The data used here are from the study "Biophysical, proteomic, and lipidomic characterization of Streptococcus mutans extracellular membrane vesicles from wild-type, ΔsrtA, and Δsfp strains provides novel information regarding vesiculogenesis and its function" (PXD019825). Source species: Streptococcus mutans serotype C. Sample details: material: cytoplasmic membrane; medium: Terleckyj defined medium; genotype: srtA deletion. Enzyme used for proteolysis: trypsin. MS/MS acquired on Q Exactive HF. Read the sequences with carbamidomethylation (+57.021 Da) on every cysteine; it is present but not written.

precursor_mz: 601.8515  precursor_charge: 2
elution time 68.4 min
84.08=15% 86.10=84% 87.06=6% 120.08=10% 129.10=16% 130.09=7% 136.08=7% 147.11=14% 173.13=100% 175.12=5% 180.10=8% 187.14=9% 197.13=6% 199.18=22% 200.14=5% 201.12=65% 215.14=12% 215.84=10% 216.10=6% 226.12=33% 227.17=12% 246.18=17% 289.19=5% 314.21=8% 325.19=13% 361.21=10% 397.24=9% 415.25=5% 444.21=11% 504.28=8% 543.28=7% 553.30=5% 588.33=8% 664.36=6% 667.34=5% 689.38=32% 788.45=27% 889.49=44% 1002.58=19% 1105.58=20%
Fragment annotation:
147.11: y1 +K
246.18: y2 +V
361.21: y3 +D
588.33: y5 +NI
689.38: y6 +T
788.45: y7 +V
889.49: y8 +T
1002.58: y9 +L
201.12: b2 +SL
314.21: b3 +L
415.25: b4 +T
129.10: y1-H2O
130.09: y1-NH3
397.24: b4-H2O
173.13: a2
187.14: int LT-CO
197.13: int LT-H2O
199.18: int LL-CO
215.14: int LT
216.10: int TN
227.17: int LL
444.21: int TNID
84.08: immonium K-NH3
86.10: immonium L/I
87.06: immonium N
Top candidate: SLLTVTNIDVK
ID confidence: high
Runners-up: none in contention
Elemental formula: C53H95N13O18
Calculated mass: 1201.6918 Da
Precursor error: -2.8 ppm
Source protein: Pur operon repressor (purR, A0AAX1K0C5)
Protein positions: 247-257
Taxon: Streptococcus mutans
Neutral mass: 1201.688 Da